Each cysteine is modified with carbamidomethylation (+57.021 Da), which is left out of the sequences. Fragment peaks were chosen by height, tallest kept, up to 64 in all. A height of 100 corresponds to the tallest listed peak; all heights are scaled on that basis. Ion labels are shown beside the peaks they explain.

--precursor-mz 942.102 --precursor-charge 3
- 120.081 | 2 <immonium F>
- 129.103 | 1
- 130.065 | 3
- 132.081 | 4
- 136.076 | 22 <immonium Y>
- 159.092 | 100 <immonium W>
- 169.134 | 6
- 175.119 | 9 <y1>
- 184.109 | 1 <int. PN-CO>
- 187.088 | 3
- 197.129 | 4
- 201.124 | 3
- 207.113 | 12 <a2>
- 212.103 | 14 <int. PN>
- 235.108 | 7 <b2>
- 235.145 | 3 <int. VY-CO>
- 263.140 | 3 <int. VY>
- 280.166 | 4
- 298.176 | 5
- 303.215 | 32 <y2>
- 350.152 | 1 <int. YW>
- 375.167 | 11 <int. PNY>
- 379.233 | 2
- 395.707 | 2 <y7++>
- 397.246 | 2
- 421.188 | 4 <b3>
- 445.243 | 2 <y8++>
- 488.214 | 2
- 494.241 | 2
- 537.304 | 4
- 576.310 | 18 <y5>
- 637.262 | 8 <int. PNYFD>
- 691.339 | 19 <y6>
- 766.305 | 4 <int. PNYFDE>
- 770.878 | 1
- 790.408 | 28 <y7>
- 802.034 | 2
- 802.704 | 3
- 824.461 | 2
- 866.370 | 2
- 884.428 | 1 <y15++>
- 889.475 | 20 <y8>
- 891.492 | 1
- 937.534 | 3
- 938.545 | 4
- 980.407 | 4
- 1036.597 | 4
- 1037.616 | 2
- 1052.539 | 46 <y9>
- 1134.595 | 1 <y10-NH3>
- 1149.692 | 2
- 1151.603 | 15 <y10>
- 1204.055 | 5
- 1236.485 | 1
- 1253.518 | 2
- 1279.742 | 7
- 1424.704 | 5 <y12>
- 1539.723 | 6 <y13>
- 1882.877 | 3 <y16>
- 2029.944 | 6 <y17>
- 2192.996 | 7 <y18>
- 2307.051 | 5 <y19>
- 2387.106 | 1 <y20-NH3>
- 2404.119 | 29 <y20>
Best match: AYWPNYFDEVDCLVYVVDSADKR (0.99)
Modified residues: only the fixed ones
Calculated mass: 2823.2850 Da
Share of listed intensity explained: 83%
Backbone bonds with an ion: 17 of 22
Protein match: ADP-ribosylation factor-like protein 3 (Tb03.25B21.123, Q57XJ5)
Location: 75-97
Organism: Trypanosoma brucei
Precursor neutral mass: 2823.284 Da
Residues the ladder does not order: A1-Y2, E9-V10, C12-L13, S19-D21

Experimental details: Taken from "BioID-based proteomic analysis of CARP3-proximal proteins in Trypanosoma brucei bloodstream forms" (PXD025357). The sample was obtained from Trypanosoma brucei. Sample conditions: material: cells; time: bloodstream form. Proteins were digested with trypsin. Instrument of acquisition: Q Exactive. Charge deconvolution was applied to those fragments whose charge was readable.